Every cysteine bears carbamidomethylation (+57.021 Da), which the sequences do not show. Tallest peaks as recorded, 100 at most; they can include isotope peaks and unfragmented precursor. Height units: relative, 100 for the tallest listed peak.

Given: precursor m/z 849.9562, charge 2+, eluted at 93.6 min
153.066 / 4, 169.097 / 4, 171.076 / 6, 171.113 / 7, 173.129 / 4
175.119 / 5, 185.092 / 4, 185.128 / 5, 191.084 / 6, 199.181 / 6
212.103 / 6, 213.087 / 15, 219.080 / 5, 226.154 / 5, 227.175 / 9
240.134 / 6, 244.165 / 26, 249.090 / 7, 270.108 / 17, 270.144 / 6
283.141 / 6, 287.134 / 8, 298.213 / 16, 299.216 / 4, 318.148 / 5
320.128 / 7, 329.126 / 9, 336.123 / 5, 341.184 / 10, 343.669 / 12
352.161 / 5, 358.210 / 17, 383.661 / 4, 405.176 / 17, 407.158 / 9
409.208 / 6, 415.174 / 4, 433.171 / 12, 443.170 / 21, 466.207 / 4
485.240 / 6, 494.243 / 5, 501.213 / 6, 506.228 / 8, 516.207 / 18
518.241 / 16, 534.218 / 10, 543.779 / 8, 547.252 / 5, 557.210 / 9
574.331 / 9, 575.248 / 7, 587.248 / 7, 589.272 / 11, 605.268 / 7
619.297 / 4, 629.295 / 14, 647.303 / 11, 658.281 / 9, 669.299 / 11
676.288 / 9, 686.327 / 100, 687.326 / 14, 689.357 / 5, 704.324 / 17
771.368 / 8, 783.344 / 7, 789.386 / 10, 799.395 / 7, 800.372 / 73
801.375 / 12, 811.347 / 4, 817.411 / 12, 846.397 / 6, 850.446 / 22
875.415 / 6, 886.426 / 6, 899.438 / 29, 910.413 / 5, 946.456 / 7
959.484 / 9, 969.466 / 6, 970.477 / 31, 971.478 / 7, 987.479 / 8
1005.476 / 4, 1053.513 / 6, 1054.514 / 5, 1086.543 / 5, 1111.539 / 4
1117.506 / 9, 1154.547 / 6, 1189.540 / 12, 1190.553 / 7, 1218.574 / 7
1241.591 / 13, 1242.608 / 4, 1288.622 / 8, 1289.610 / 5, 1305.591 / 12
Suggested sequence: LLALVDQAADDGVVSGR (prob. 90%)
Mods: none
Theoretical neutral mass: 1697.8948 Da
Error: +1.8 ppm
Share of listed intensity explained: 9%
Bond coverage: 9 of 16
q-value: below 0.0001
Source protein: citrate synthase (unknown stereospecificity) (gltA2, Q1LFR5)
Position in protein: 173-189
Organism: Cupriavidus metallidurans
Precursor neutral mass: 1697.898 Da
Ions assigned:
175.12 y1
574.33 y6
689.36 y7
875.42 y9
946.46 y10
1189.54 y12
1288.62 y13
227.18 b2
298.21 b3
199.18 a2
299.22 b3+i
1190.55 y12+i

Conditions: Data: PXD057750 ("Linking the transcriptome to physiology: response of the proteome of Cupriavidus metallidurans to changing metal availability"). The sample is from Cupriavidus metallidurans CH34. Recorded for this sample: medium: Tris-buffered mineral salt medium with sodium gluconate. The proteins were cleaved with trypsin. For these measurements the instrument was Orbitrap Exploris 480 and fragmentation was done by HCD.